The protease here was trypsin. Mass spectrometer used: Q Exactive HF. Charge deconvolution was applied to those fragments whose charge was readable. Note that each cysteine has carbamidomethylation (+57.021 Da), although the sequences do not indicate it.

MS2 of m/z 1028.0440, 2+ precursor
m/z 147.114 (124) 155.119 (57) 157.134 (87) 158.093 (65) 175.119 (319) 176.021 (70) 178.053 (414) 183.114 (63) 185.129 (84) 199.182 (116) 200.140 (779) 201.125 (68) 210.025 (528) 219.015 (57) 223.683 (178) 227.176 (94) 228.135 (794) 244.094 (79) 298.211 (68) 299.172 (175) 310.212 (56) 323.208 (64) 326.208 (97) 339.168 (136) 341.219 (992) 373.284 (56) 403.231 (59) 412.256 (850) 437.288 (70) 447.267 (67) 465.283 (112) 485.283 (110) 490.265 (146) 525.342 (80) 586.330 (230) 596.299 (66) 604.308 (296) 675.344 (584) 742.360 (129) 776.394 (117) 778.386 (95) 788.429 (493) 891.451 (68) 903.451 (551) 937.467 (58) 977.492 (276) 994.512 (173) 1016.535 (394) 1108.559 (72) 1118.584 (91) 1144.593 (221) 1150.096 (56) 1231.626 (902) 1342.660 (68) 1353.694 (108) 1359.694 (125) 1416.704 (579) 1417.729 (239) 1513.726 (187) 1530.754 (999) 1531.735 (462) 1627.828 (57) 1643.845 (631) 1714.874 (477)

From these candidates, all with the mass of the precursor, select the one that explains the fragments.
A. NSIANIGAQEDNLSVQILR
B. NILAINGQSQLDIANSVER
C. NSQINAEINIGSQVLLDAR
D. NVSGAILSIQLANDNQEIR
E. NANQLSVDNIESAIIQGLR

Pick B, NILAINGQSQLDIANSVER. Matched b and y fragment ions: 1 for A, 19 for B, 1 for C, 1 for D and 1 for E.

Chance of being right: 99%
Ions assigned: 1530.75 = y14 | 341.22 = b3 | 1231.63 = y11 | 412.26 = b4 | 228.14 = b2 | 200.14 = a2 | 1643.85 = y15 | 675.34 = y6 | 1416.70 = y13 | 903.45 = y8 | 788.43 = y7 | 1714.87 = y16 | 1016.54 = y9 | 175.12 = y1 | 604.31 = y5 | 1144.59 = y10 | 1513.73 = y14-NH3 | 299.17 = int(AIN) | 490.27 = y4 | 1359.69 = y12 | 199.18 = int(IL-CO) | 227.18 = int(IL) | 157.13 = int(LA-CO) | 185.13 = int(LA) | 525.34 = b5 | 1342.66 = y12-NH3 | 298.21 = int(ILA) | 158.09 = y1-NH3 | 323.21 = b3-H2O | 403.23 = y3